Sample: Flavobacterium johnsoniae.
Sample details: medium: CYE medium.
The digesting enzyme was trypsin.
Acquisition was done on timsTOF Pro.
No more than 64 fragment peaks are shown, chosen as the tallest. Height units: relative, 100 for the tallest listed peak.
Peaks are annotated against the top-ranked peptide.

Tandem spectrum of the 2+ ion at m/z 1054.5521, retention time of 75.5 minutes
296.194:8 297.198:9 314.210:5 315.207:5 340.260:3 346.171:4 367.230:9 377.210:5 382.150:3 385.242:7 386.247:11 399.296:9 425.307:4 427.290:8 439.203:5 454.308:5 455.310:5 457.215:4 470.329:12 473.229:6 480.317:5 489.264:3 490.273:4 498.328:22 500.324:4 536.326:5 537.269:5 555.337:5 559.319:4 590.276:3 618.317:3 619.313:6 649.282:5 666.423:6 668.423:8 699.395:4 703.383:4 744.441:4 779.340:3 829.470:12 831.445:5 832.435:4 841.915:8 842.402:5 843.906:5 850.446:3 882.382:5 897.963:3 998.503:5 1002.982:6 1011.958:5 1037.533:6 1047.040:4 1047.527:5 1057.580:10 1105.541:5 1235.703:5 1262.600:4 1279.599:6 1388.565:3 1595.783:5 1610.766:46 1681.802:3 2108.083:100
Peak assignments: 296.194 = b3-H2O; 314.210 = b3; 385.242 = int(SLIA); 399.296 = a4; 427.290 = b4; 470.329 = a5; 480.317 = b5-H2O; 489.264 = y4; 498.328 = b5; 618.317 = y5; 666.423 = b7; 829.470 = b8; 832.435 = y7; 897.963 = y16 2+; 1262.600 = y11-NH3; 1279.599 = y11; 1610.766 = y14; 1681.802 = y15; 2108.083 = prec
Likeliest peptide: LSLIAPAYNEGFTIEENVK (prob. 90%)
PTMs: none | Chemical formula: C96H150N22O31 | Monoisotopic mass: 2107.0837 Da | Precursor error: +2.8 ppm | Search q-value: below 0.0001 | From protein: Candidate polysaccharide-forming beta-glycosyltransferase Glycosyltransferase family 2 (Fjoh_3921, A5FCY6) | Neutral mass: 2107.090 Da | Stretches of unproven order: L1-L3, P6-A7, N9-F12, T13-I14, E16-K19